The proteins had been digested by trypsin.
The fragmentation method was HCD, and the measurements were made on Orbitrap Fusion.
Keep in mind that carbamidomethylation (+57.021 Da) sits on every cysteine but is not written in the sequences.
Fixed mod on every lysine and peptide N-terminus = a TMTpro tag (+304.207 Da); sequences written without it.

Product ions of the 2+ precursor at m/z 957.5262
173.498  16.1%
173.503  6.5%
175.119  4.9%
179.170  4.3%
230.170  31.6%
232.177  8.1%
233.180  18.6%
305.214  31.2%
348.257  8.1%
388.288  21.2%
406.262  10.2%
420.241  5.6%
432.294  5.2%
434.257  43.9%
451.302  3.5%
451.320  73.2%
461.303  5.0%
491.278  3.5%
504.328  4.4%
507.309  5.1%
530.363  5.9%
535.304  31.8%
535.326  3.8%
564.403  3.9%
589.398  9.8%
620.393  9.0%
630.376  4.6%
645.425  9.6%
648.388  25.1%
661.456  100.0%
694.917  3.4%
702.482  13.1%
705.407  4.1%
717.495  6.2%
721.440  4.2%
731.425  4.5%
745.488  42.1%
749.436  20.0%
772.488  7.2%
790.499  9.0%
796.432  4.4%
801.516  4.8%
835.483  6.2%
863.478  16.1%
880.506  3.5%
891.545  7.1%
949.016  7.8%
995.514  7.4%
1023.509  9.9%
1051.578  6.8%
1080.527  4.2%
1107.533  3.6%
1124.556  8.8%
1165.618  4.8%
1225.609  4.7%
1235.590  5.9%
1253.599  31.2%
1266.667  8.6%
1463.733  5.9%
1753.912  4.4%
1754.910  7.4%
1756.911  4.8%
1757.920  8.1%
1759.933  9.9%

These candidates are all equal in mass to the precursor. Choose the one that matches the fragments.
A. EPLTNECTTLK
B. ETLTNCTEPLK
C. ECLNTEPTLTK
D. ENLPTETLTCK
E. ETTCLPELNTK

Candidate B: ETLTNCTEPLK. Matching b and y ions: 4 for A, 17 for B, 3 for C, 3 for D and 4 for E.

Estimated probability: 0.99
Ions assigned: tag ion = 305.214, a1+ = 406.262, b1+ = 434.257, y1+ = 451.320, a2+ = 507.309, b2+ = 535.304, y2+ = 564.403, a3+ = 620.393, b3-H2O+ = 630.376, b3+ = 648.388, y3+ = 661.456, a4+ = 721.440, b4-H2O+ = 731.425, b4+ = 749.436, y4-H2O+ = 772.488, y4+ = 790.499, a5+ = 835.483, b5+ = 863.478, y5+ = 891.545, precursor-NH3++ = 949.016, a6+ = 995.514, b6+ = 1023.509, y6+ = 1051.578, b7-NH3+ = 1107.533, b7+ = 1124.556, y7+ = 1165.618, a8+ = 1225.609, b8-H2O+ = 1235.590, b8+ = 1253.599, y8+ = 1266.667, b10+ = 1463.733